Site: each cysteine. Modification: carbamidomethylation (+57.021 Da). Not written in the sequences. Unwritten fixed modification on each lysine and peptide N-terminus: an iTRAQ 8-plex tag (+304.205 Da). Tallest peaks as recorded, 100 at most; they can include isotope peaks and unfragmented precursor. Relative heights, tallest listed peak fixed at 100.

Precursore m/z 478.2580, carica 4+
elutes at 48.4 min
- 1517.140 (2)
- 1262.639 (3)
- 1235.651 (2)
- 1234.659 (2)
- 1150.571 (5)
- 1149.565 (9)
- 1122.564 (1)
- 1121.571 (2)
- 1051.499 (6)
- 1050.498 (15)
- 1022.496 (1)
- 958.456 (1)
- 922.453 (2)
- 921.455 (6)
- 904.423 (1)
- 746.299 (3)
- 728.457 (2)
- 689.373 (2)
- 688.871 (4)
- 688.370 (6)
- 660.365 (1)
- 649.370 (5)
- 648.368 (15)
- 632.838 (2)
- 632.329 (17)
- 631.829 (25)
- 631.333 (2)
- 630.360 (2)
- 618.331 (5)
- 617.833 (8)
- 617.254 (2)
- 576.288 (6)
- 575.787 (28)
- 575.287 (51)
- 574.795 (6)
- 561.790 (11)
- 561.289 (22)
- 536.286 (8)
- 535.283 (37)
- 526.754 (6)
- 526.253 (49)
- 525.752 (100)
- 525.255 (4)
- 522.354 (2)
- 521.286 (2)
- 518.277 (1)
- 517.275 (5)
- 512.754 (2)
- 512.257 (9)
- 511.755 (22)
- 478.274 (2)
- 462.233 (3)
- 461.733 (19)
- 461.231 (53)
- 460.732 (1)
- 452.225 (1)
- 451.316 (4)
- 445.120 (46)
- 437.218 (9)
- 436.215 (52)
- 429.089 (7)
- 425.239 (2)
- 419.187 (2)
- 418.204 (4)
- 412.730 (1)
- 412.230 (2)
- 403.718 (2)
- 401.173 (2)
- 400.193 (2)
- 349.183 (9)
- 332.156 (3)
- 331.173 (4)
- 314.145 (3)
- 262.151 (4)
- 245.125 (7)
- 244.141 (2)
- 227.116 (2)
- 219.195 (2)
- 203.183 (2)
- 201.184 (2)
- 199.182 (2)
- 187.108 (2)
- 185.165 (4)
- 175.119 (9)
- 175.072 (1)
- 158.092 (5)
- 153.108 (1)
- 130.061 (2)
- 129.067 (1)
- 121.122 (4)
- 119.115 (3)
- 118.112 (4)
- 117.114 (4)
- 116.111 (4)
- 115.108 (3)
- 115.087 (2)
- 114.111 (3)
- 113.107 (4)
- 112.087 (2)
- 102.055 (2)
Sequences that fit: {"SEREDEVLLVSSSR": "99%"}
Mods: only the fixed ones
Mass error: -1.6 ppm
Matched intensity: 78%
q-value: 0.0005
Measured neutral mass: 1909.003 Da
Stretches of unproven order: S1-E2, R3-E4
Labelled peaks: 175.119 = y1 | 262.151 = y2 | 349.183 = y3 | 436.215 = y4 | 535.283 = y5 | 648.368 = y6 | 521.286 = b2 | 403.718 = b4(2+) | 921.455 = b5 | 461.231 = b5(2+) | 1050.498 = b6 | 525.752 = b6(2+) | 1149.565 = b7 | 575.287 = b7(2+) | 1262.639 = b8 | 631.829 = b8(2+) | 688.370 = b9(2+) | 158.092 = y1-NH3 | 244.141 = y2-H2O | 245.125 = y2-NH3 | 331.173 = y3-H2O | 332.156 = y3-NH3 | 418.204 = y4-H2O | 419.187 = y4-NH3 | 517.275 = y5-H2O | 630.360 = y6-H2O | 631.333 = y6-NH3 | 660.365 = b3-NH3 | 904.423 = b5-NH3 | 452.225 = b5-H2O(2+) | 1022.496 = a6 | 1121.571 = a7 | 1234.659 = a8 | 175.072 = int SS | 187.108 = int VS | 401.173 = int RED | 102.055 = imm E | 112.087 = imm R-NH3 | 113.107 = reporter | 114.111 = reporter | 115.108 = reporter | 116.111 = reporter | 117.114 = reporter | 118.112 = reporter | 119.115 = reporter | 121.122 = reporter | 437.218 = y4 isotope | 461.733 = b5(2+) isotope | 462.233 = b5(2+) 2nd isotope | 518.277 = y5-H2O isotope | 526.253 = b6(2+) isotope | 526.754 = b6(2+) 2nd isotope | 536.286 = y5 isotope | 575.787 = b7(2+) isotope | 576.288 = b7(2+) 2nd isotope | 632.329 = b8(2+) isotope | 632.838 = b8(2+) 2nd isotope | 649.370 = y6 isotope | 688.871 = b9(2+) isotope | 689.373 = b9(2+) 2nd isotope | 922.453 = b5 isotope | 1051.499 = b6 isotope | 1122.564 = a7 isotope | 1150.571 = b7 isotope | 1235.651 = a8 isotope

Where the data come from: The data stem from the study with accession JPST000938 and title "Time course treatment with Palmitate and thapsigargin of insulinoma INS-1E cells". The specimen is from Rattus rattus. Recorded for this sample: material: INS-1E insulinoma cells; strain: INS-1E. Digestion: trypsin. These are HCD spectra acquired on LTQ Orbitrap Velos.